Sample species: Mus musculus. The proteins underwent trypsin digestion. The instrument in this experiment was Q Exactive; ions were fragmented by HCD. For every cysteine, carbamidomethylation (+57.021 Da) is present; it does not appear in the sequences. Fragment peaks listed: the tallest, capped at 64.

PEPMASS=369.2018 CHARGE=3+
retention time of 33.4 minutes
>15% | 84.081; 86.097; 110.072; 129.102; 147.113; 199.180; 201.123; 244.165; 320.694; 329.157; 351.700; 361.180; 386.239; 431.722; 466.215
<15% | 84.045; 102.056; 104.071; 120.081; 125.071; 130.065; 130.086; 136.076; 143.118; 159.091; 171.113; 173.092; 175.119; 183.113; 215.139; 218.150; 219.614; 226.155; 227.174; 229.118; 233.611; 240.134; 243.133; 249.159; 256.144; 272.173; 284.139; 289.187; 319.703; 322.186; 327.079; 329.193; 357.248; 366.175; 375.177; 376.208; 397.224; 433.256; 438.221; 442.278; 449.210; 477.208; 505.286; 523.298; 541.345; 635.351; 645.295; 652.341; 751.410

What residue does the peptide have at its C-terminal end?
Lysine, written K.

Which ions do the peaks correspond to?
84.081,imm(K-NH3)
86.097,imm(L/I)
110.072,imm(H)
129.102,y1-H2O
130.086,y1-NH3
147.113,y1
159.091,imm(W)
226.155,y2-H2O
233.611,b4 2+
244.165,y2
256.144,int. PW-CO
284.139,int. PW
320.694,y5 2+
329.157,b3
357.248,y3
366.175,b6-H2O 2+
375.177,b6 2+
397.224,int. PWI
431.722,b7 2+
438.221,y7-NH3 2+
466.215,b4

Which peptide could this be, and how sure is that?
1. RGDHPWIPK (confidence 99%)

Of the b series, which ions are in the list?
b3, b4, b6 and b7.

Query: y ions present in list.
y1, y2, y3 and y5.

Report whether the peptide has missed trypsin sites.
Yes, 1; the enzyme did not cut after R1.

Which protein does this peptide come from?
Microtubule-associated protein 6 (Map6, Q7TSJ2), residues 166 to 174.